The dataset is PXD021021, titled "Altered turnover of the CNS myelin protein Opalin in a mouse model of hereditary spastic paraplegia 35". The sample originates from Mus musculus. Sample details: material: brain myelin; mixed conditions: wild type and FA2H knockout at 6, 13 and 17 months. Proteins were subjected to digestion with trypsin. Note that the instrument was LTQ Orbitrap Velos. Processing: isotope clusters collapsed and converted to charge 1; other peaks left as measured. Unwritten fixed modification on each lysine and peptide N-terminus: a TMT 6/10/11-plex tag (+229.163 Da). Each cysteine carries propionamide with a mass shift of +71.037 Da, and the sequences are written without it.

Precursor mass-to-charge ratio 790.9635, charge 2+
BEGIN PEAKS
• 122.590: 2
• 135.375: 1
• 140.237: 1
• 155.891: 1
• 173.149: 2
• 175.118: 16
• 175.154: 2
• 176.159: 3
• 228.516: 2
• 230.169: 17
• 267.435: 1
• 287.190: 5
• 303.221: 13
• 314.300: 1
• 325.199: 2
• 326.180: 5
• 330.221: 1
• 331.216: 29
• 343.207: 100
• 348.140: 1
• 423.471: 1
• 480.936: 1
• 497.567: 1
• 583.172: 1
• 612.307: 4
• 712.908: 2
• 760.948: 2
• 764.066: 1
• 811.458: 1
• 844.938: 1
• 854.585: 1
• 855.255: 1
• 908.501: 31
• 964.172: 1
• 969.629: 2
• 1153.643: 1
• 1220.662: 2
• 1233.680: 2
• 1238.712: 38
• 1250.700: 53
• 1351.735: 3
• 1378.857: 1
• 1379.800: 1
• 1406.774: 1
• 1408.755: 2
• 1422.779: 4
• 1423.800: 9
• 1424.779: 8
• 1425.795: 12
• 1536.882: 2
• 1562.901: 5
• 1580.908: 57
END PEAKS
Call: TPPKSPGDPAR
Reliability: 0.95
Molecular formula: C64[13C]8H119N17[15N]2O20
Calculated monoisotopic mass: 1579.9088 Da
Error: +2.3 ppm
Cleavages seen: 5 of 10
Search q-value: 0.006
Source protein: Tubulin polymerization-promoting protein (Tppp, Q7TQD2)
Location: 15-25
Protein's organism: Mus musculus
Residues the ladder does not order: P3-S5, P6-D8, P9-A10
Fragment ions:
BEGIN PEAKS
• 122.590: 2 "unassigned"
• 135.375: 1 "unassigned"
• 140.237: 1 "unassigned"
• 155.891: 1 "unassigned"
• 173.149: 2 "unassigned"
• 175.118: 16 "y1"
• 175.154: 2 "unassigned"
• 176.159: 3 "unassigned"
• 228.516: 2 "unassigned"
• 230.169: 17 "whole tag"
• 267.435: 1 "unassigned"
• 287.190: 5 "unassigned"
• 303.221: 13 "a1"
• 314.300: 1 "unassigned"
• 325.199: 2 "y3-H2O"
• 326.180: 5 "y3-NH3"
• 330.221: 1 "unassigned"
• 331.216: 29 "b1"
• 343.207: 100 "y3"
• 348.140: 1 "unassigned"
• 423.471: 1 "unassigned"
• 480.936: 1 "unassigned"
• 497.567: 1 "unassigned"
• 583.172: 1 "unassigned"
• 612.307: 4 "y6"
• 712.908: 2 "unassigned"
• 760.948: 2 "unassigned"
• 764.066: 1 "unassigned"
• 811.458: 1 "unassigned"
• 844.938: 1 "unassigned"
• 854.585: 1 "unassigned"
• 855.255: 1 "unassigned"
• 908.501: 31 "unassigned"
• 964.172: 1 "unassigned"
• 969.629: 2 "unassigned"
• 1153.643: 1 "y9"
• 1220.662: 2 "unassigned"
• 1233.680: 2 "y10-NH3"
• 1238.712: 38 "b8"
• 1250.700: 53 "y10"
• 1351.735: 3 "unassigned"
• 1378.857: 1 "unassigned"
• 1379.800: 1 "unassigned"
• 1406.774: 1 "unassigned"
• 1408.755: 2 "unassigned"
• 1422.779: 4 "unassigned"
• 1423.800: 9 "unassigned"
• 1424.779: 8 "unassigned"
• 1425.795: 12 "unassigned"
• 1536.882: 2 "unassigned"
• 1562.901: 5 "unassigned"
• 1580.908: 57 "precursor"
END PEAKS